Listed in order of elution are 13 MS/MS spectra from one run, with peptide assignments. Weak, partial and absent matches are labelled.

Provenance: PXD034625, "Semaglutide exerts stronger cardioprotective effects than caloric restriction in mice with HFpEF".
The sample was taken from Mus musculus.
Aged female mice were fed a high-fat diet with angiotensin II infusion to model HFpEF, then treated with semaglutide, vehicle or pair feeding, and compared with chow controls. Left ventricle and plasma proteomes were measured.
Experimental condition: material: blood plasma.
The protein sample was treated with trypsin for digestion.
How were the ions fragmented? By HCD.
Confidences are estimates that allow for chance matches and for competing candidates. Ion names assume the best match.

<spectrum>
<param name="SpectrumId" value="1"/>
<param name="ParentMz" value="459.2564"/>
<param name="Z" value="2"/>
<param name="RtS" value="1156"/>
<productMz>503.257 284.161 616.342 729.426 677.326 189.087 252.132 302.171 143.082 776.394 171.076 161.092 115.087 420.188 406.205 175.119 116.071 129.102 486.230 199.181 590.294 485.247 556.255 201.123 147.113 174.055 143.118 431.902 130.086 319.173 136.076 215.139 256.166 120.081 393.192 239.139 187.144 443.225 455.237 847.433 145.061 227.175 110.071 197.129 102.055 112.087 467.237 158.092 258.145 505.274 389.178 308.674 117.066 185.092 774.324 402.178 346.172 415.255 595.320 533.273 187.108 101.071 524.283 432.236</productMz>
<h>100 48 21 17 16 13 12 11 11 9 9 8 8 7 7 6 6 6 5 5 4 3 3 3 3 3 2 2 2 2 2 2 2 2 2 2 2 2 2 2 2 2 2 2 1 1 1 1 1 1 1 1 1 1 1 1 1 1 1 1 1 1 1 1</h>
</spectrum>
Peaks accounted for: imm. R-NH3 112.087 | SG-CO internal 117.066 | SG internal 145.061 | y1-NH3 158.092 | a2 161.092 | b2-H2O 171.076 | y1 175.119 | PS internal 185.092 | TL-CO internal 187.144 | b2 189.087 | TL-H2O internal 197.129 | LL-CO internal 199.181 | TL internal 215.139 | LL internal 227.175 | y5 2+ 252.132 | b3-H2O 284.161 | b3 302.171 | y6 2+ 308.674 | y3 319.173 | y4-NH3 389.178 | y4 406.205 | b4 415.255 | y5-H2O 485.247 | y5-NH3 486.230 | y5 503.257 | y6 616.342 | y7 729.426
Peptide: STLLPSGSR
Confidence: confident
Runners-up: none
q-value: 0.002 | Specificity: one end was not made by the enzyme

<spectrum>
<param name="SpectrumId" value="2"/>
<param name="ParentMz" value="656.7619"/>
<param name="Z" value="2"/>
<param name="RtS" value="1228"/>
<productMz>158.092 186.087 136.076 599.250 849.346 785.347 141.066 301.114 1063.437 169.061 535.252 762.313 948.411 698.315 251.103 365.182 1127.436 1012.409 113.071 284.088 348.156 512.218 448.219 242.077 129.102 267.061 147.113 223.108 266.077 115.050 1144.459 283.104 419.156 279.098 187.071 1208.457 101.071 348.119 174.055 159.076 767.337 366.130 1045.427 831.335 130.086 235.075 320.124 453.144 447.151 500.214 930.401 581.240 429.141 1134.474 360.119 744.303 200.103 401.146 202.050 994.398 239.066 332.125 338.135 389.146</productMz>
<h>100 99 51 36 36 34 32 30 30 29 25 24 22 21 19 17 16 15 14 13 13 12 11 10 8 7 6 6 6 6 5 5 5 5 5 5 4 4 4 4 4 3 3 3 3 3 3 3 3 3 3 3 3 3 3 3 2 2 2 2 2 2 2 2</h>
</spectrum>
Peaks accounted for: y1-H2O 129.102 | y1-NH3 130.086 | imm. Y 136.076 | y1 147.113 | a2 158.092 | AD-CO internal 159.076 | b2-NH3 169.061 | b2 186.087 | AD internal 187.071 | YS-CO internal 223.108 | SM(+15.99) internal 235.075 | YS internal 251.103 | DY internal 279.098 | b3-H2O 283.104 | b3-NH3 284.088 | b3 301.114 | SYS-H2O internal 320.124 | SYS internal 338.135 | DYS-H2O internal 348.119 | y2-NH3 348.156 | y2 365.182 | DYS internal 366.130 | b4-NH3 447.151 | y3-CH4SO 448.219 | SM(+15.99)W(+31.99) internal 453.144 | y3 512.218 | y4-CH4SO 535.252 | y4-H2O 581.240 | y4 599.250 | y5-CH4SO 698.315 | y5-H2O 744.303 | y5 762.313 | y6-CH4SO 785.347 | y6-H2O 831.335 | y6 849.346 | y7-CH4SO 948.411 | y7-H2O 994.398 | y7 1012.409 | y8-CH4SO 1063.437 | y8 1127.436 | y9-CH4SO 1134.474
Peptide: NADYSYSM(+15.99)W(+31.99)K
Confidence: probable
Runners-up: none
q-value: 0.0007

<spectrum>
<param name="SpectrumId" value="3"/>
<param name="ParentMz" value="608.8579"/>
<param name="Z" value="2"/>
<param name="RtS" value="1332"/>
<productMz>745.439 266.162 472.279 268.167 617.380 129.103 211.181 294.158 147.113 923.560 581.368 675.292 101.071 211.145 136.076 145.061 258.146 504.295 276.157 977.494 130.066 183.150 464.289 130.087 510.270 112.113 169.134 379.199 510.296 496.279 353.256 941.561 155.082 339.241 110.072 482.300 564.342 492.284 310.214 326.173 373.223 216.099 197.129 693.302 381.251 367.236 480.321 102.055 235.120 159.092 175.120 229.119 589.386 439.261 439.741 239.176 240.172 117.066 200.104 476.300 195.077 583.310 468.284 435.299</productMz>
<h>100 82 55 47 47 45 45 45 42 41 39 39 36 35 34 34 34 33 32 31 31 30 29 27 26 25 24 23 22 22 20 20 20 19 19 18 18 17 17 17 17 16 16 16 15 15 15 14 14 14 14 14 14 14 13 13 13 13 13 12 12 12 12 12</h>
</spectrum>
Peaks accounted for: imm. Q 101.071 | imm. E 102.055 | imm. H 110.072 | y1-H2O 129.103 | y1-NH3 130.087 | y1 147.113 | y2-H2O 258.146 | a2 266.162 | y2 276.157 | b2 294.158 | VPL internal 310.214 | PVE internal 326.173 | b6 2+ 373.223 | y4 472.279 | a4 476.300 | b4 504.295 | y5-NH3 583.310 | a5 589.386 | b5 617.380 | b6 745.439 | y8 923.560 | b8 941.561
Peptide: H(+57.02)VPLIQPVEK
Confidence: possible
Runners-up: (+57.02)-HVPLIQPVEK (unlikely)

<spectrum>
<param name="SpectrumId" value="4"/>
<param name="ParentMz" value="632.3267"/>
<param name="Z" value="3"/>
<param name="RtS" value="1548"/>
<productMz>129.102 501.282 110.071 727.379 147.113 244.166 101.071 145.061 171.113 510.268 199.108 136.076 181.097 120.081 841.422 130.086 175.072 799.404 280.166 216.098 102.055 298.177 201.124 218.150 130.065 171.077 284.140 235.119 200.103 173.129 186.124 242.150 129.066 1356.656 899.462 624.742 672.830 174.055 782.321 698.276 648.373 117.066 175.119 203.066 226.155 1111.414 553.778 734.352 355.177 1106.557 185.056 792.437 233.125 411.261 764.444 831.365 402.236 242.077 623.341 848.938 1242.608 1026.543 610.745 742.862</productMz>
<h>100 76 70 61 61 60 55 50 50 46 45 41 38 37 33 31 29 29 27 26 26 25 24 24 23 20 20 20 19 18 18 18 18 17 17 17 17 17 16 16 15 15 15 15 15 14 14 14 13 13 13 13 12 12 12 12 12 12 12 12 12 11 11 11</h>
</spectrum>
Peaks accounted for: imm. Q 101.071 | imm. E 102.055 | y1-H2O 129.102 | y1-NH3 130.086 | y1 147.113 | a2 171.113 | b2-H2O 181.097 | b2 199.108 | y2-NH3 201.124 | y2 218.150 | b3-H2O 280.166 | b3 298.177 | PWA internal 355.177 | b4 411.261 | y4 501.282 | y6 727.379 | y13-NH3 2+ 734.352 | y13 2+ 742.862 | y14 2+ 799.404 | y7 841.422 | y15 2+ 848.938 | y16 2+ 899.462 | y9 1026.543 | y11 1242.608 | y12 1356.656
Peptide: PTVLQNTDGKNPEPWAK
Confidence: confident
Runners-up: none
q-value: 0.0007 | Specificity: one end was not made by the enzyme

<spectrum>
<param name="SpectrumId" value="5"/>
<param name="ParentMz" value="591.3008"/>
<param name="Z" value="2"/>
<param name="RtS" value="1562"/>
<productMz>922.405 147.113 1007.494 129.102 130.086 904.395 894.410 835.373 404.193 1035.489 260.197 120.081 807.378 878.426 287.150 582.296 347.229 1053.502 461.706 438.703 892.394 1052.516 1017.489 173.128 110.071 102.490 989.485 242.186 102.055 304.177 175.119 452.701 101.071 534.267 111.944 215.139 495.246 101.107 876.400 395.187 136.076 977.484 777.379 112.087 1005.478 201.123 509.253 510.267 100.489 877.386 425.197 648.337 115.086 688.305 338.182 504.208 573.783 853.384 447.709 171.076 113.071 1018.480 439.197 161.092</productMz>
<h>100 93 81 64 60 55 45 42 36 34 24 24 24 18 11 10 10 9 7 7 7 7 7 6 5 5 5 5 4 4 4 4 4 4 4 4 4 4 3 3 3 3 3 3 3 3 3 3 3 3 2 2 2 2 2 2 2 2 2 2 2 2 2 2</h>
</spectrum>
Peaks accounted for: imm. K 101.107 | imm. E 102.055 | imm. R-NH3 112.087 | imm. F 120.081 | y1-H2O 129.102 | y1-NH3 130.086 | y1 147.113 | SL-CO internal 173.128 | SL internal 201.123 | y2-H2O 242.186 | y2 260.197 | b2-NH3 287.150 | b2 304.177 | y3 347.229 | b8-H2O 2+ 452.701 | b8 2+ 461.706 | y9-NH3 2+ 509.253 | b4 534.267 | precursor-H2O 2+ 582.296 | y6 648.337 | b6 688.305 | y7 777.379 | a7 807.378 | b7 835.373 | y8 878.426 | a8 894.410 | b8-H2O 904.395 | b8 922.405 | a9 1007.494 | b9 1035.489
Peptide: FRTED(-18.01)GFSLK
Confidence: probable
Runners-up: none
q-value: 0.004

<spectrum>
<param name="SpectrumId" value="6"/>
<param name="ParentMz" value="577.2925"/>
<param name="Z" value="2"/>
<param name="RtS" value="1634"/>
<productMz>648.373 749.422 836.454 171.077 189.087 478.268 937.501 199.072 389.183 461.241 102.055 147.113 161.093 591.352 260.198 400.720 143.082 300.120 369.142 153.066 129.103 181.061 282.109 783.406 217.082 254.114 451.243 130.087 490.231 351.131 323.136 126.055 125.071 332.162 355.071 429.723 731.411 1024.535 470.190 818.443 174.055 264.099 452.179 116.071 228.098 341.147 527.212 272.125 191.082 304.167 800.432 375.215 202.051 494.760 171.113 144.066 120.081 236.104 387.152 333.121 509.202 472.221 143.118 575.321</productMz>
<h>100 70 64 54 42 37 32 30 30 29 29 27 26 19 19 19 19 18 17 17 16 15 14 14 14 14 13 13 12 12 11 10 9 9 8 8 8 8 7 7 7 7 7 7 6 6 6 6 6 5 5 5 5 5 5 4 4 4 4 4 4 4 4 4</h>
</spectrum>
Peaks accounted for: a1 102.055 | y1-H2O 129.103 | y1-NH3 130.087 | GI-CO internal 143.118 | y1 147.113 | GI internal 171.113 | a2 189.087 | b2-H2O 199.072 | b2 217.082 | y2 260.198 | b3-H2O 300.120 | IW(+31.99)-CO internal 304.167 | IW(+31.99) internal 332.162 | y6 2+ 375.215 | b4-H2O 387.152 | GIW(+31.99) internal 389.183 | y3-NH3 461.241 | y3 478.268 | TGIW(+31.99) internal 490.231 | y4 591.352 | y5 648.373 | y6-H2O 731.411 | y6 749.422 | y7-H2O 818.443 | y7 836.454 | y8 937.501 | y9 1024.535
Peptide: ESTSTGIW(+31.99)LK
Confidence: probable
Runners-up: none
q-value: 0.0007

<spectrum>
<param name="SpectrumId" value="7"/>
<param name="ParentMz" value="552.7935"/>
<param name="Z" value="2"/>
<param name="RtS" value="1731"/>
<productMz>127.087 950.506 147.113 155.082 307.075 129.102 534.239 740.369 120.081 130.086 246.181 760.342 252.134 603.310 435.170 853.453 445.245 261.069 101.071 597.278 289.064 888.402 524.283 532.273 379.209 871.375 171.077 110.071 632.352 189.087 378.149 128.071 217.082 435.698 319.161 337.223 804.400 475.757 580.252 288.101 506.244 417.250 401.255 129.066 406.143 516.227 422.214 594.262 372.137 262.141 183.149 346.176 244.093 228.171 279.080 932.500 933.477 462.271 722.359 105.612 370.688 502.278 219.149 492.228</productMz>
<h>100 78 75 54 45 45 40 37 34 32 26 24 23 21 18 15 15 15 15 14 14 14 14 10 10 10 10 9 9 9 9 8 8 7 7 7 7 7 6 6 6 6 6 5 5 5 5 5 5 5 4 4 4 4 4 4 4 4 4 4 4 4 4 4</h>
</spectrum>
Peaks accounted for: imm. H 110.071 | a2 127.087 | y1-H2O 129.102 | y1-NH3 130.086 | y1 147.113 | b2 155.082 | b3 252.134 | y2 262.141 | y3 319.161 | y7 2+ 370.688 | HANV internal 422.214 | y9 2+ 475.757 | b5 502.278 | y10 2+ 524.283 | y5 532.273 | y6 603.310 | PIHANV internal 632.352 | y7-H2O 722.359 | y7 740.369 | y8 853.453 | y9-H2O 932.500 | y9-NH3 933.477 | y9 950.506
Peptide: GPPIHANVGDK
Confidence: confident
Runners-up: none
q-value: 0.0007 | Specificity: one end was not made by the enzyme

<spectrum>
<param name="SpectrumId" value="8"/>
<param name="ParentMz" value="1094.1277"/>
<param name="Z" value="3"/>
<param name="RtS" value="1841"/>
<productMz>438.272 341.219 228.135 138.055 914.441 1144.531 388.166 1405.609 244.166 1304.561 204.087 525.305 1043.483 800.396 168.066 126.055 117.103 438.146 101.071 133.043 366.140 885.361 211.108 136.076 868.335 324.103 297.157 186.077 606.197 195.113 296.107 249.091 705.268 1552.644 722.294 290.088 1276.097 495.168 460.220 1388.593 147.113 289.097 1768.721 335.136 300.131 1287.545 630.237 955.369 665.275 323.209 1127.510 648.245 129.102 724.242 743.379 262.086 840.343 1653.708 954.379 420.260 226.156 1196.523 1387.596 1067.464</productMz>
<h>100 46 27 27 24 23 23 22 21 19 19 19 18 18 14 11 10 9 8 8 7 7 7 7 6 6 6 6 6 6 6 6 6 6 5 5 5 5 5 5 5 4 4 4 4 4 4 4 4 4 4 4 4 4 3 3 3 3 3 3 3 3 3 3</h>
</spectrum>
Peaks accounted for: imm. Q 101.071 | y1-H2O 129.102 | imm. C(cam) 133.043 | imm. Y 136.076 | y1 147.113 | PP internal 195.113 | b2-NH3 211.108 | y2-H2O 226.156 | b2 228.135 | y2 244.166 | TM(+15.99) internal 249.091 | TC(+57.02) internal 262.086 | QC(+57.02) internal 289.097 | C(+57.02)Y-CO internal 296.107 | QNG internal 300.131 | y3-H2O 323.209 | C(+57.02)Y internal 324.103 | YNG internal 335.136 | y3 341.219 | b3 388.166 | y4-H2O 420.260 | C(+57.02)YN internal 438.146 | y4 438.272 | C(+57.02)YNG internal 495.168 | y5 525.305 | b5-NH3 648.245 | b5 665.275 | b6-NH3 705.268 | b6 722.294 | y6 743.379 | y7 800.396 | b7-NH3 868.335 | b7 885.361 | y8 914.441 | b8-H2O 954.379 | b8-NH3 955.369 | y9 1043.483 | b9-H2O 1067.464 | y10-NH3 1127.510 | y10 1144.531 | y11-NH3 1287.545 | y11 1304.561 | y12-H2O 1387.596 | y12-NH3 1388.593 | y12 1405.609 | y13 1552.644 | y14 1653.708 | y15 1768.721
Peptide: VQC(+57.02)YNGYSLQNGQDTM(+15.99)TC(+57.02)TENGW(+31.99)SPPPK
Confidence: probable
Runners-up: none
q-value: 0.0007

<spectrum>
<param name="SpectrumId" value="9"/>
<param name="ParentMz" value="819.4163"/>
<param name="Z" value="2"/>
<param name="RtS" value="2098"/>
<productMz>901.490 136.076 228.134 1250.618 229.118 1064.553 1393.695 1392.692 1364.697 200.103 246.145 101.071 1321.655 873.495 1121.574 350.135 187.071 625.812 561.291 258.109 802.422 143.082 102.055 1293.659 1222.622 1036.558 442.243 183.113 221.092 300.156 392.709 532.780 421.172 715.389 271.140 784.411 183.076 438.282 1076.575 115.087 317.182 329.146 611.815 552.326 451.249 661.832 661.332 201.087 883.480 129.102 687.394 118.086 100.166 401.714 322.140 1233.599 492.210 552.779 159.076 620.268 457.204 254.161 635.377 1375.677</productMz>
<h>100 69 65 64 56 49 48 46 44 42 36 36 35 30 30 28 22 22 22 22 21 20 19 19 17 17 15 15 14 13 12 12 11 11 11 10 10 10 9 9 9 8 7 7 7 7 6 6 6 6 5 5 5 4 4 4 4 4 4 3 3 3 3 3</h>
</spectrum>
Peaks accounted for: imm. Q 101.071 | imm. E 102.055 | AA-CO internal 115.087 | y1 118.086 | imm. Y 136.076 | AA internal 143.082 | GE-CO internal 159.076 | EA-H2O internal 183.076 | GE internal 187.071 | AQ internal 200.103 | EA internal 201.087 | YG internal 221.092 | y2-H2O 228.134 | y2-NH3 229.118 | y2 246.145 | b2 254.161 | GEA internal 258.109 | AAQ internal 271.140 | y3-NH3 300.156 | y3 317.182 | GEAA internal 329.146 | YGE internal 350.135 | b7-H2O 2+ 392.709 | b7 2+ 401.714 | YGEA internal 421.172 | b4 438.282 | b8-H2O 2+ 442.243 | b8 2+ 451.249 | b9 2+ 532.780 | b5 552.326 | b10-NH3 2+ 552.779 | b10 2+ 561.291 | b11 2+ 625.812 | b12 2+ 661.332 | b12 2+ isotope 661.832 | a6 687.394 | b6 715.389 | b7-H2O 784.411 | b7 802.422 | a8 873.495 | b8-H2O 883.480 | b8 901.490 | a9 1036.558 | b9 1064.553 | b10 1121.574 | a11 1222.622 | b11-NH3 1233.599 | b11 1250.618 | a12 1293.659 | b12 1321.655 | a13 1364.697 | b13-NH3 1375.677 | b13 1392.692 | b13 isotope 1393.695
Peptide: RPAINYSVYGEAAQV
Confidence: confident
Runners-up: none
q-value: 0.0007 | Specificity: one end was not made by the enzyme

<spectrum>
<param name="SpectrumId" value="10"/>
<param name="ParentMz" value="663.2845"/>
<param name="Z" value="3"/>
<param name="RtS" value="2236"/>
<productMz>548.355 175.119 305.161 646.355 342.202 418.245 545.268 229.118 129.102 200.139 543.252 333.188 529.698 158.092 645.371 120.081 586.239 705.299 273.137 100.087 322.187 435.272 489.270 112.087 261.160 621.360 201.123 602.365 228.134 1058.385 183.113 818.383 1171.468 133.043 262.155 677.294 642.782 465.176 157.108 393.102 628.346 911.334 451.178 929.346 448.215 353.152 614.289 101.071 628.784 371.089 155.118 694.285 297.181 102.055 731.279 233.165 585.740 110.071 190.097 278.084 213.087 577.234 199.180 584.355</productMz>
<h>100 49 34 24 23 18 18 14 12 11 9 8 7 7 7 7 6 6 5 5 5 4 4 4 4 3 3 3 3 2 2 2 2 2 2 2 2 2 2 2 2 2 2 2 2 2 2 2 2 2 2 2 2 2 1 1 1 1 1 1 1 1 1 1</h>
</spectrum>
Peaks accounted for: imm. Q 101.071 | imm. E 102.055 | imm. R-NH3 112.087 | imm. F 120.081 | imm. C(cam) 133.043 | y1-H2O 157.108 | y1-NH3 158.092 | y1 175.119 | a2 200.139 | b2 228.134 | y5 2+ 273.137 | y3 333.188 | y6 2+ 353.152 | y4 448.215 | y5 545.268 | b9 2+ 585.740 | y6 705.299 | y7 818.383
Peptide: NLKQEDFELLC(+57.02)PDGTR and an iron(III) ion in place of three protons (+52.911 Da), position not fixed by the fragments
Confidence: possible
Runners-up: none

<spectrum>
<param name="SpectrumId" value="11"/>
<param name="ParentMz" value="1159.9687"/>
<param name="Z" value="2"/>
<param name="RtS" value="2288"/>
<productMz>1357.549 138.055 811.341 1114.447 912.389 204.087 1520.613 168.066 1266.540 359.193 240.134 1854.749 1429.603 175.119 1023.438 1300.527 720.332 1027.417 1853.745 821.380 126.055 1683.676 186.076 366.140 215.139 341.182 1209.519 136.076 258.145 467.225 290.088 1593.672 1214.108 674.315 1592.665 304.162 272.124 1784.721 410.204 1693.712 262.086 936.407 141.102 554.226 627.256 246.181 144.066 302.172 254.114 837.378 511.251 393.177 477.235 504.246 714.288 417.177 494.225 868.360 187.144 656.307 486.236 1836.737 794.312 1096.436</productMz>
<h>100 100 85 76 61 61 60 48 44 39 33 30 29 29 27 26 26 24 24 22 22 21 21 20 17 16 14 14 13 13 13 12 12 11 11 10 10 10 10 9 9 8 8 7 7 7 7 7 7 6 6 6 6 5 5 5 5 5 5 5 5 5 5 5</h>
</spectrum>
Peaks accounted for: nothing assigned
Peptide: unidentified

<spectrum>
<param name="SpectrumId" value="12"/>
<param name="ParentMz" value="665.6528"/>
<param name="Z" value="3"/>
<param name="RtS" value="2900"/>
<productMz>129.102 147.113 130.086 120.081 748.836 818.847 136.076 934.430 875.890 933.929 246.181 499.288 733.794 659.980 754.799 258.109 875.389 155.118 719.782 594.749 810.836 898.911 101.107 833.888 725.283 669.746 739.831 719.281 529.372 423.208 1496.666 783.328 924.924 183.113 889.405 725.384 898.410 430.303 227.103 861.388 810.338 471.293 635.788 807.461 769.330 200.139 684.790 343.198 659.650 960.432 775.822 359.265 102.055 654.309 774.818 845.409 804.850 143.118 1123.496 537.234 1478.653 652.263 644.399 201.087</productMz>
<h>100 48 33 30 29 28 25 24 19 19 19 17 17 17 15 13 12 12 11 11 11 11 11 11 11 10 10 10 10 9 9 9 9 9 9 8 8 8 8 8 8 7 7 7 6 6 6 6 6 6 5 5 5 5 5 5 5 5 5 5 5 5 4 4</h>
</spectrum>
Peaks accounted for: a1 101.107 | imm. E 102.055 | imm. F 120.081 | y1-H2O 129.102 | y1-NH3 130.086 | imm. Y 136.076 | y1 147.113 | b2-NH3 183.113 | b2 200.139 | AE internal 201.087 | PE internal 227.103 | y2 246.181 | AEG internal 258.109 | y3 359.265 | y7 2+ 423.208 | y4 430.303 | a5 471.293 | b5 499.288 | y5 529.372 | PEFY internal 537.234 | y10 2+ 635.788 | PEFYD internal 652.263 | precursor-H2O 3+ 659.650 | precursor-NH3 3+ 659.980 | b12-NH3 2+ 725.283 | b7 725.384 | b12 2+ 733.794 | y12-H2O 2+ 739.831 | y12 2+ 748.836 | b13-NH3 2+ 774.818 | b13 2+ 783.328 | b14-NH3 2+ 810.338 | b14-NH3 2+ isotope 810.836 | b14 2+ 818.847 | y14 2+ 833.888 | y7 845.409 | b15 2+ 875.389 | b15 2+ isotope 875.890 | y15-H2O 2+ 889.405 | y15 2+ 898.410 | y15 2+ isotope 898.911 | b16 2+ 924.924 | y16 2+ 933.929 | y16 2+ isotope 934.430 | y8 960.432 | y9 1123.496 | y12-H2O 1478.653 | y12 1496.666
Peptide: KAEGIPEFYDYDVALVK and a calcium ion in place of two protons (+37.947 Da), position not fixed by the fragments
Confidence: probable
Runners-up: none

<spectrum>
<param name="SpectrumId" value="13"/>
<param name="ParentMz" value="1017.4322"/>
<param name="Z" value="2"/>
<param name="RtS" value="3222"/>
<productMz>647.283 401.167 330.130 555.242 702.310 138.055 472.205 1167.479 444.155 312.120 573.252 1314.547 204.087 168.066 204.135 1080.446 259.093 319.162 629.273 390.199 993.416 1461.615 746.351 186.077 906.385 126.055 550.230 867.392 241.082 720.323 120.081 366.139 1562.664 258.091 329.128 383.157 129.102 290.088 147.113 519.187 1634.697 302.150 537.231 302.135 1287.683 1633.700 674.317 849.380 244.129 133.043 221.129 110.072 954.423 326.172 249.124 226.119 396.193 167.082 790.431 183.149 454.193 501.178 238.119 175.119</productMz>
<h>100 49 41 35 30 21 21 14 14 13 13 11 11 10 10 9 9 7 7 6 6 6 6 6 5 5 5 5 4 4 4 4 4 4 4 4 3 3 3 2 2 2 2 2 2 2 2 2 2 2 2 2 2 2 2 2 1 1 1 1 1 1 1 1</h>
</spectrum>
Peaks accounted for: imm. F 120.081 | y1-H2O 129.102 | imm. C(cam) 133.043 | y1 147.113 | y2 204.135 | TF-CO internal 221.129 | TAA-H2O internal 226.119 | b2-H2O 241.082 | TAA internal 244.129 | TF internal 249.124 | PC(+57.02) internal 258.091 | b2 259.093 | a3 302.135 | b3-H2O 312.120 | y3 319.162 | PC(+57.02)A internal 329.128 | b3 330.130 | b4-H2O 383.157 | y4 390.199 | TFF internal 396.193 | b4 401.167 | PC(+57.02)AD internal 444.155 | b5-H2O 454.193 | b5 472.205 | PC(+57.02)ADG internal 501.178 | y5 550.230 | b6-H2O 555.242 | b6 573.252 | y6-H2O 629.273 | y6 647.283 | b7-H2O 702.310 | b7 720.323 | y7 746.351 | b8-H2O 849.380 | b8 867.392 | y8 906.385 | b9 954.423 | y9 993.416 | y10 1080.446 | y11 1167.479 | y12 1314.547 | y13 1461.615 | y14 1562.664 | y15 1633.700 | y15 isotope 1634.697
Peptide: (+27.99)-ETAAATFFSSSC(+57.02)VPC(+57.02)ADGK
Confidence: probable
Runners-up: none
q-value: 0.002